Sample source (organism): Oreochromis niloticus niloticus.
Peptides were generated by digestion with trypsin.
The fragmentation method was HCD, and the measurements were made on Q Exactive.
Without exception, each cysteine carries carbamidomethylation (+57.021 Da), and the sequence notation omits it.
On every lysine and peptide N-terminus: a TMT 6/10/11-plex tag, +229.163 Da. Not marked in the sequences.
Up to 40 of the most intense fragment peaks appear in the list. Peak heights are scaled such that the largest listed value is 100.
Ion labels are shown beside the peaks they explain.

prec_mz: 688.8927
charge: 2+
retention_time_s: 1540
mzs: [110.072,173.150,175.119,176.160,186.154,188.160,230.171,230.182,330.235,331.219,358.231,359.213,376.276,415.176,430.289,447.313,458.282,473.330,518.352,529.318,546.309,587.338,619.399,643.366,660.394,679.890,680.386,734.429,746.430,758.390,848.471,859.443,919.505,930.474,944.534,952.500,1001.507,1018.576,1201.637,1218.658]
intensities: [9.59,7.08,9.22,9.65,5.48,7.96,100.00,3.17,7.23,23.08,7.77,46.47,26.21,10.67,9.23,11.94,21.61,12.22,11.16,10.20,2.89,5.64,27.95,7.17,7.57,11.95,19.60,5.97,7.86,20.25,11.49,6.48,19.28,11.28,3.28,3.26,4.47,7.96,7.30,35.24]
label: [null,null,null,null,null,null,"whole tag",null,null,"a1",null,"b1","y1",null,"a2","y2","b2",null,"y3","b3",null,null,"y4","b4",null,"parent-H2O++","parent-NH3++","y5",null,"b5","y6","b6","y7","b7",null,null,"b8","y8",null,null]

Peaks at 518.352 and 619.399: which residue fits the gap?
The residue matching the gap of 101.047 is threonine (T), residue mass 101.048.

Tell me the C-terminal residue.
Residue: lysine (K).

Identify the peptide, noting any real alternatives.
{"EVANDTAAK": "confident, 99%"}

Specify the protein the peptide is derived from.
Brain abundant, membrane attached signal protein 1 (A0A669C4N9), residues 52 to 60.

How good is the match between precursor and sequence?
The m/z calculates to 688.8929, so the error is -0.3 ppm.

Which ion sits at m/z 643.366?
Identity of m/z 643.366: b4 - the first 4 residues (EVAN), charge 1+.

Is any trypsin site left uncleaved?
None present.